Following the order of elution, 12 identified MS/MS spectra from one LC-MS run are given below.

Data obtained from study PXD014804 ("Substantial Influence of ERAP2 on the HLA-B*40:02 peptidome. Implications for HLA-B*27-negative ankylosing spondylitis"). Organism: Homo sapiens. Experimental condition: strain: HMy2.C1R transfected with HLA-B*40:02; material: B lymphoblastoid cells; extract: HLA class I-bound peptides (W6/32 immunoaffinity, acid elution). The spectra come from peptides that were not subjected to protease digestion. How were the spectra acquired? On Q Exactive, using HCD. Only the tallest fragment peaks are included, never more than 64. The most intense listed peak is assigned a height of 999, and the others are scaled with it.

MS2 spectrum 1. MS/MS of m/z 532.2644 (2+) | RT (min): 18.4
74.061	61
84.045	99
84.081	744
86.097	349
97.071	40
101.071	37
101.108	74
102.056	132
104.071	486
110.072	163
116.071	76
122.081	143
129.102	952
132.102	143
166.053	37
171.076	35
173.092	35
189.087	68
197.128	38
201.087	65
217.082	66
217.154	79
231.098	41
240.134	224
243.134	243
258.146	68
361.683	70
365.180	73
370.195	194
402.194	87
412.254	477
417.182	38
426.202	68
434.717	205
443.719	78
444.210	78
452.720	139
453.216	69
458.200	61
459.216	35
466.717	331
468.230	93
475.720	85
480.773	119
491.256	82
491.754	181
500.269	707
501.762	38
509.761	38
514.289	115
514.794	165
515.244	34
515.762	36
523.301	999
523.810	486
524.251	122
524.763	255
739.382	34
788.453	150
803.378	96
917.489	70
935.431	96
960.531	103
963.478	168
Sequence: KERANGM(+15.99)EL [confident]
Ions assigned:
  84.08 K-NH3 immonium
  86.10 L/I immonium
  466.72 b(8) 2+
  243.13 y(2)-H2O
  240.13 b(2)-H2O
  132.10 y(1)
  102.06 E immonium
  84.05 E-H2O immonium
  803.38 b(7)
  935.43 y(8)
  402.19 b(7) 2+
  101.11 a(1)
  258.15 b(2)
  458.20 b(8)-NH3 2+
  459.22 y(8)-H2O 2+
  515.24 y(5)-CH4SO
  739.38 b(7)-CH4SO

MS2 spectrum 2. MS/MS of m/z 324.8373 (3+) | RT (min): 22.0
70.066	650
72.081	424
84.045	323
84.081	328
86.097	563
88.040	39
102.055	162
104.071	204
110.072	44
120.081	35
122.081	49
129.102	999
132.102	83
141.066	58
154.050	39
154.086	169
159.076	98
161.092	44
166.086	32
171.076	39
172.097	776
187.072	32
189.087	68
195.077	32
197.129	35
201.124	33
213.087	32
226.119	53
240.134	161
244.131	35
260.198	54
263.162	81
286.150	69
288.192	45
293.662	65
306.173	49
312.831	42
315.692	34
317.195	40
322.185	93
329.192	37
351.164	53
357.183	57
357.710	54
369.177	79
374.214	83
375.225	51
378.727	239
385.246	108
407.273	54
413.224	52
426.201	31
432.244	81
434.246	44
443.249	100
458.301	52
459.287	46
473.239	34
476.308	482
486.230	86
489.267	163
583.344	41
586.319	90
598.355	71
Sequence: EEKPGGDKL [confident]
Ions assigned:
  70.07 P immonium
  86.10 L/I immonium
  84.08 K-NH3 immonium
  84.05 E-H2O immonium
  489.27 y(5)
  102.06 a(1)
  586.32 y(6)
  132.10 y(1)
  432.24 y(4)
  369.18 b(3)-H2O
  293.66 y(6) 2+
  260.20 y(2)
  357.71 y(7) 2+
  413.22 y(8)-H2O 2+
  375.23 y(3)
  88.04 D immonium

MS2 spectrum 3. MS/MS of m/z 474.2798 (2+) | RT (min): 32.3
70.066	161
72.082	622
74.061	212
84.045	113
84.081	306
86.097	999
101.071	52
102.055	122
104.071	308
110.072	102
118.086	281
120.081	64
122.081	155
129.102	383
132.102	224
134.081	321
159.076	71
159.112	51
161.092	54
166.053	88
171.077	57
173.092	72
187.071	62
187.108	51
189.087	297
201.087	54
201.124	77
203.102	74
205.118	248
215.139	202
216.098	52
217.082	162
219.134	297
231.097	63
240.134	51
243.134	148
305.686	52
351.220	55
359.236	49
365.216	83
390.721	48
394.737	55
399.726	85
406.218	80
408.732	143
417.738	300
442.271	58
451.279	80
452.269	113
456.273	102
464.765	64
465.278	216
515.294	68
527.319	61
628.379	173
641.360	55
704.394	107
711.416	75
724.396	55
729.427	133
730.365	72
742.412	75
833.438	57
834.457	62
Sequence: TERKITSL [confident]
Ions assigned:
  86.10 L/I immonium
  84.08 K-NH3 immonium
  219.13 y(2)
  132.10 y(1)
  465.28 prec-H2O 2+
  74.06 a(1)
  628.38 b(5)
  408.73 b(7) 2+
  729.43 b(6)
  102.06 E immonium
  84.05 E-H2O immonium
  399.73 b(7)-H2O 2+
  365.22 b(6) 2+
  201.12 y(2)-H2O
  711.42 b(6)-H2O
  203.10 a(2)
  515.29 b(4)
  231.10 b(2)
  305.69 b(5)-H2O 2+
  359.24 y(6) 2+

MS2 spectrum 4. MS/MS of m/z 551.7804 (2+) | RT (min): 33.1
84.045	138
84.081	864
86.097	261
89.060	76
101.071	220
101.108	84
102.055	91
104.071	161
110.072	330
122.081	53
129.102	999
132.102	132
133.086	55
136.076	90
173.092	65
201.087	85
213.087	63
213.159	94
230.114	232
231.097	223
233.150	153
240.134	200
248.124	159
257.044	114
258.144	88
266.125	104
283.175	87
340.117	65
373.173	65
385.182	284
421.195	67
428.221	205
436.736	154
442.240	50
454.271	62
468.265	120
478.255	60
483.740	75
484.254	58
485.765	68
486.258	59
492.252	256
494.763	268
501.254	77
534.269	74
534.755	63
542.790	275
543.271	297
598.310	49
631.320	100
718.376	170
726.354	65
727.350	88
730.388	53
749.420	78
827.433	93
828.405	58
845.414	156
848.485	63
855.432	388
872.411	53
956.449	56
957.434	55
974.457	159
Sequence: KEDVFVHQT [confident]
Ions assigned:
  84.08 K-NH3 immonium
  855.43 b(7)
  110.07 H immonium
  543.27 prec-NH3 2+
  385.18 y(3)
  492.25 b(8) 2+
  230.11 y(2)-H2O
  231.10 y(2)-NH3
  101.07 Q immonium
  428.22 b(7) 2+
  240.13 b(2)-H2O
  718.38 b(6)
  974.46 y(8)
  248.12 y(2)
  845.41 y(7)
  84.05 E-H2O immonium
  631.32 y(5)
  102.06 y(1)-H2O
  258.14 b(2)
  101.11 a(1)
  483.74 b(8)-NH3 2+
  373.17 b(3)
  484.25 y(4)
  956.45 y(8)-H2O
  957.43 y(8)-NH3
  730.39 y(6)

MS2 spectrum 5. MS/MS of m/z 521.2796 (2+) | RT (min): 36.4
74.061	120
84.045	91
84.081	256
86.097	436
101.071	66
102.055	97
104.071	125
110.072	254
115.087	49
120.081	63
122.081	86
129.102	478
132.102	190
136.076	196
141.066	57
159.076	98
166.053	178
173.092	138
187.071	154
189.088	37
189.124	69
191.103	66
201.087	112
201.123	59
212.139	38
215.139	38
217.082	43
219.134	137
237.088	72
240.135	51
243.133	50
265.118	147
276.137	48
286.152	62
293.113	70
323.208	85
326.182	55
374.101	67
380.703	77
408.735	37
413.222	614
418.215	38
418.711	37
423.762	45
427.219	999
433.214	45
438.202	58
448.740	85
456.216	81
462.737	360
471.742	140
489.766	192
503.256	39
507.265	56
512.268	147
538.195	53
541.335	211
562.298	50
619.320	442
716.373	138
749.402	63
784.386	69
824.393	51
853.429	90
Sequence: REIYGPHAV [confident]
Ions assigned:
  427.22 b(7) 2+
  619.32 b(5)
  86.10 L/I immonium
  462.74 b(8) 2+
  110.07 H immonium
  136.08 Y immonium
  512.27 prec-H2O 2+
  716.37 b(6)
  102.06 E immonium
  84.05 E-H2O immonium
  853.43 b(7)
  189.12 y(2)
  286.15 b(2)
  326.18 y(3)
  562.30 b(4)
  418.22 b(7)-H2O 2+

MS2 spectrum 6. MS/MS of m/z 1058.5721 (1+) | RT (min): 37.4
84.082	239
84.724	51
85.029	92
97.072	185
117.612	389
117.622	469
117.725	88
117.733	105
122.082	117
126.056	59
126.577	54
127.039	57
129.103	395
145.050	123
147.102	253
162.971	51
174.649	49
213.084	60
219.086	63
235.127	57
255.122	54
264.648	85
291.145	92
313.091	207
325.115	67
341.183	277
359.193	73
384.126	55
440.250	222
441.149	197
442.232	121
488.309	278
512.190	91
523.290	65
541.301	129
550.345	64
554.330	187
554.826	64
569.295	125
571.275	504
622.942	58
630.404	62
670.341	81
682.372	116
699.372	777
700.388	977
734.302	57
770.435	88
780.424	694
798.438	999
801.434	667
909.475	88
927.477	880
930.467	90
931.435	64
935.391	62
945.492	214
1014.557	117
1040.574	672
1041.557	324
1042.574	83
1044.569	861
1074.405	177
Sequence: KETPDKVEL [confident]
Ions assigned:
  798.44 b(7)
  700.39 y(6)
  927.48 b(8)
  699.37 b(6)
  780.42 b(7)-H2O
  1040.57 prec-H2O
  801.43 y(7)
  571.28 b(5)
  1041.56 prec-NH3
  488.31 y(4)
  341.18 int. PDK
  84.08 K-NH3 immonium
  440.25 int. PDKV
  569.30 int. PDKVE
  442.23 int. TPDK
  682.37 y(6)-H2O
  930.47 y(8)
  909.48 b(8)-H2O
  359.19 b(3)

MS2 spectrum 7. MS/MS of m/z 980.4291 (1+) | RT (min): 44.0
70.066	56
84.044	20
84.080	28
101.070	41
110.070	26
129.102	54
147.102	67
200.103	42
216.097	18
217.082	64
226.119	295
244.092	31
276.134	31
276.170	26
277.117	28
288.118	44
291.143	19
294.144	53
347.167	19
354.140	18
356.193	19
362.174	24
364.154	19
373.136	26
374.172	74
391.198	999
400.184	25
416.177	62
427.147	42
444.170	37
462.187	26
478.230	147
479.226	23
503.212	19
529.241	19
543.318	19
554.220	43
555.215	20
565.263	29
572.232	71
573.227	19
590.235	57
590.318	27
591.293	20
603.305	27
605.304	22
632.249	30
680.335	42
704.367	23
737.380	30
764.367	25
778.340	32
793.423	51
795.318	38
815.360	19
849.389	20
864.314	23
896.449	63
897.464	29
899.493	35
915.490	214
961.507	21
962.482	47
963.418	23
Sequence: SEAQSSPQF [confident]
Ions assigned:
  391.20 y(3)
  226.12 int. PQ
  478.23 y(4)
  572.23 b(6)-H2O
  217.08 b(2)
  416.18 b(4)
  590.24 b(6)
  70.07 P immonium
  294.14 y(2)
  288.12 b(3)
  200.10 int. AQ
  101.07 Q immonium
  276.13 y(2)-H2O
  565.26 y(5)
  400.18 int. QSSP
  764.37 y(7)
  963.42 prec-NH3
  84.04 E-H2O immonium
  815.36 b(8)
  503.21 b(5)
  216.10 int. QS

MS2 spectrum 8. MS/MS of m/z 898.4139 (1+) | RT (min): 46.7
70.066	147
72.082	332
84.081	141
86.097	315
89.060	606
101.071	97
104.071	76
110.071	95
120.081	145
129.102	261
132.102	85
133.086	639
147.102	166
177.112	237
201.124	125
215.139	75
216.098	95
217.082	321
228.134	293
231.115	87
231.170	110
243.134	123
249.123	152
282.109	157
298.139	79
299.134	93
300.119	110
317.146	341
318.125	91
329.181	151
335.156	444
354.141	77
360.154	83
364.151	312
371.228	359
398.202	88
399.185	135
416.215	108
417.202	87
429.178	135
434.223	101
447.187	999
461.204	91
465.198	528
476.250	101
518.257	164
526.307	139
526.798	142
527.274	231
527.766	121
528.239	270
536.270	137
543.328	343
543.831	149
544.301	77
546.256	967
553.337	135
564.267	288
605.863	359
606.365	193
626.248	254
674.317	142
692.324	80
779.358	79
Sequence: SEFTVQST [confident]
Ions assigned:
  447.19 b(4)-H2O
  546.26 b(5)-H2O
  465.20 b(4)
  335.16 y(3)
  317.15 y(3)-H2O
  72.08 V immonium
  217.08 b(2)
  364.15 b(3)
  564.27 b(5)
  329.18 int. TVQ
  120.08 F immonium
  674.32 b(6)-H2O
  536.27 a(5)
  416.22 y(4)-H2O
  434.22 y(4)
  476.25 int. FTVQ
  101.07 Q immonium
  417.20 y(4)-NH3
  692.32 b(6)
  779.36 b(7)

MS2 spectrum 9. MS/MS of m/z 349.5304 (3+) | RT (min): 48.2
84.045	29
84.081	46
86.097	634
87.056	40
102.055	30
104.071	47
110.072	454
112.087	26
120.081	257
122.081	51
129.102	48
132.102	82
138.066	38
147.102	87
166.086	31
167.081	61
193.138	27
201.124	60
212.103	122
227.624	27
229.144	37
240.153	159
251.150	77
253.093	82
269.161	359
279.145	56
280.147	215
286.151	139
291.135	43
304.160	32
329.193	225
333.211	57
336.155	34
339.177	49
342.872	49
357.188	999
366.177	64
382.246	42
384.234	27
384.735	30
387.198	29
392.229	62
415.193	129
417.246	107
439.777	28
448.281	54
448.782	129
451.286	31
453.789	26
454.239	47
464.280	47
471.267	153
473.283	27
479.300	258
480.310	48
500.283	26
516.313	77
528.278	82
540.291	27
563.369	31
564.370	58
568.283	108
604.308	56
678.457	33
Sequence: REAPNPIHL [confident]
Ions assigned:
  357.19 b(3)
  86.10 L/I immonium
  110.07 H immonium
  269.16 y(2)
  479.30 y(4)
  329.19 a(3)
  240.15 y(4) 2+
  286.15 b(2)
  212.10 int. PN
  568.28 b(5)
  132.10 y(1)
  251.15 y(2)-H2O
  339.18 b(3)-H2O
  454.24 b(4)
  382.25 y(3)
  87.06 N immonium
  102.06 E immonium
  84.05 E-H2O immonium
  227.62 b(4) 2+
  540.29 a(5)
  112.09 R-NH3 immonium

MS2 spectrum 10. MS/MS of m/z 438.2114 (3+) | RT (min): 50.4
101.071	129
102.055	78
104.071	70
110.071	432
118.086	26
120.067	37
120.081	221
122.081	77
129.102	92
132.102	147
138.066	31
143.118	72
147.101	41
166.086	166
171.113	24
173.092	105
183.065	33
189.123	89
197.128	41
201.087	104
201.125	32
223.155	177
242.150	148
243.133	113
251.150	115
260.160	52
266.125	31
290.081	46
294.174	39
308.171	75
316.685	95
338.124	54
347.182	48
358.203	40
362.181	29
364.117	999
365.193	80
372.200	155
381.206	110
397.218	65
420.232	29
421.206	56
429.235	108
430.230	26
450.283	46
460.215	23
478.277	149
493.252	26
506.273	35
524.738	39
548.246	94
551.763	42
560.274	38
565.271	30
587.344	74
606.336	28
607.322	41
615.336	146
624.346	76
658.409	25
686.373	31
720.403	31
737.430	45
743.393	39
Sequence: REFDKENEVF [fairly confident]
Ions assigned:
  120.08 F immonium
  166.09 y(1)
  548.25 b(4)
  102.06 E immonium
  524.74 b(8) 2+
  565.27 b(9)-H2O 2+
  460.22 b(7) 2+

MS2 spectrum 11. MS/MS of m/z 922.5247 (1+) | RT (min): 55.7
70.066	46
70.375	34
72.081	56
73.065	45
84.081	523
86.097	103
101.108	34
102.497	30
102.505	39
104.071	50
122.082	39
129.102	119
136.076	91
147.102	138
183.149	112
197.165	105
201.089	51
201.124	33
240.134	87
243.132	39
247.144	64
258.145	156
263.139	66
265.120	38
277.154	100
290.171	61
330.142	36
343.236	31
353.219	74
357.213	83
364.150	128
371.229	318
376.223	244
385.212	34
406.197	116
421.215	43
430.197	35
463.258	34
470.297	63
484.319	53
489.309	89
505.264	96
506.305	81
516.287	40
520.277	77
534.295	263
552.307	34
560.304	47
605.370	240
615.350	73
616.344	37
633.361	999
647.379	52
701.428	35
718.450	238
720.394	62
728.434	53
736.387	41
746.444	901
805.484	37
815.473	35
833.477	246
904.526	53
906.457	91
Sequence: KEIYVISA [confident]
Ions assigned:
  633.36 b(5)
  746.44 b(6)
  84.08 K-NH3 immonium
  371.23 b(3)
  534.30 b(4)
  833.48 b(7)
  376.22 int. IYV
  605.37 a(5)
  718.45 a(6)
  258.15 b(2)
  406.20 int. EIY
  86.10 L/I immonium
  277.15 int. IY
  505.26 int. EIYV
  136.08 Y immonium
  489.31 int. IYVI
  615.35 b(5)-H2O
  263.14 int. YV
  290.17 y(3)
  72.08 V immonium
  728.43 b(6)-H2O
  647.38 y(6)-H2O
  516.29 b(4)-H2O
  243.13 int. EI
  805.48 a(7)
  815.47 b(7)-H2O
  552.31 y(5)
  101.11 a(1)
  463.26 int. YVIS
  201.12 int. IS
  343.24 a(3)

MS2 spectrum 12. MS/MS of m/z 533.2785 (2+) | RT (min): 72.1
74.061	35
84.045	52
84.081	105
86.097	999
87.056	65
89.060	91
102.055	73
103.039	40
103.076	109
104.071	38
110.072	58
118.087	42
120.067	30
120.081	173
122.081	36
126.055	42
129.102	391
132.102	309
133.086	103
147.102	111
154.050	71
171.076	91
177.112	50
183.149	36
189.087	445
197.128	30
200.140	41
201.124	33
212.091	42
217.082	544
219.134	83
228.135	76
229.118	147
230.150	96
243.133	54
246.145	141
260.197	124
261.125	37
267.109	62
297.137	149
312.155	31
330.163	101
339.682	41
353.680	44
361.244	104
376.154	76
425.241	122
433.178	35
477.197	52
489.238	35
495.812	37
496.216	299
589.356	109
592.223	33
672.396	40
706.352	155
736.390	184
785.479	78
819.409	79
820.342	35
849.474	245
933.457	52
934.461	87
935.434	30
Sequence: SELM(+15.99)DITKL [confident]
Ions assigned:
  86.10 L/I immonium
  217.08 b(2)
  189.09 a(2)
  132.10 y(1)
  849.47 y(7)
  736.39 y(6)
  229.12 int. DI
  260.20 y(2)
  425.24 y(7) 2+
  589.36 y(5)
  84.08 K-NH3 immonium
  361.24 y(3)
  330.16 b(3)
  230.15 int. TK
  934.46 b(8)
  785.48 y(7)-CH4SO
  376.15 int. LM(+15.99)D
  102.06 E immonium
  243.13 int. EL
  84.05 E-H2O immonium
  477.20 b(4)
  672.40 y(6)-CH4SO
  261.13 int. LM(+15.99)
  489.24 int. LM(+15.99)DI
  74.06 T immonium
  592.22 b(5)
  201.12 int. DI-CO
  312.16 b(3)-H2O